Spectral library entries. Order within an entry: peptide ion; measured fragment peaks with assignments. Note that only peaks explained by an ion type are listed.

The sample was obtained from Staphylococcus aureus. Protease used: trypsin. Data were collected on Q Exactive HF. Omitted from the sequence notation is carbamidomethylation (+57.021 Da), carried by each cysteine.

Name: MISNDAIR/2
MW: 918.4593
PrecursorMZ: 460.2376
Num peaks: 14
86.097 999 Imm-L/I
87.056 32 Imm-N
88.040 29 Imm-D
104.053 126 Imm-M
112.087 19 Imm-R-NH3
158.093 33 y1-NH3
175.119 142 y1
217.137 272 a2
288.204 16 y2
317.109 26 int SND
359.240 78 y3
388.147 27 int SNDA
588.310 19 y5
675.342 148 y6
Reliability: 0.95